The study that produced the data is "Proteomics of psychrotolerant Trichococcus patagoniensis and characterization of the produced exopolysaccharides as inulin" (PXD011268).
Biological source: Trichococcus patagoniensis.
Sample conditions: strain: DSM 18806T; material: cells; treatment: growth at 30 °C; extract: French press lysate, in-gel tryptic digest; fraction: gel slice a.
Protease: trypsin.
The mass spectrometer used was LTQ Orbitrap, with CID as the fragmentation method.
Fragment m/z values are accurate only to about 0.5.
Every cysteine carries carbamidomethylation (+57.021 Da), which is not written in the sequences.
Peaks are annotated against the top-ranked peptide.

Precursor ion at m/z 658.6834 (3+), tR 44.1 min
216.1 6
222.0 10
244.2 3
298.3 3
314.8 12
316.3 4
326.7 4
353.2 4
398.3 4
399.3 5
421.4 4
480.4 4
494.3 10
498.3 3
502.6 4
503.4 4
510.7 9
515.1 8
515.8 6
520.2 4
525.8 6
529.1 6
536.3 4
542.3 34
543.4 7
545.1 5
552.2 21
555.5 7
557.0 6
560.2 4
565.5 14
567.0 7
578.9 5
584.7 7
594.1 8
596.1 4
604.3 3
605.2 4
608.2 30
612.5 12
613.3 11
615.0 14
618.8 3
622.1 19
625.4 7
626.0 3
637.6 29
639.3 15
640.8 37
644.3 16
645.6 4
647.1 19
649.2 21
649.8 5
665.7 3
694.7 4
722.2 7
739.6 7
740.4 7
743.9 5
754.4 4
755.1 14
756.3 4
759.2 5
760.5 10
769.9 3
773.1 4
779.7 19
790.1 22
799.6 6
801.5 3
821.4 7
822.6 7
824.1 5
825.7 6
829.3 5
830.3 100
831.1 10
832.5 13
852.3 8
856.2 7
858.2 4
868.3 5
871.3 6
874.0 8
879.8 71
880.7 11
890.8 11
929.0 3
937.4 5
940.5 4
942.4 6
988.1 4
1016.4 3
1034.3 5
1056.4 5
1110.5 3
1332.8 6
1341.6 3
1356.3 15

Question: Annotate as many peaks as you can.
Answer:
y11++	608.2
y14++ +DLD	779.7
y16++ +VT	879.8
b2 +TN	216.1
b7	759.2
b11++	622.1
y6 or b6	644.3
b8 or y15++	830.3

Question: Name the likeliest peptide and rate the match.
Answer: TNVTDLDARWASLLAAEK (confidence 99%)

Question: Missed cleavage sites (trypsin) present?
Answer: 1 skipped, after R9.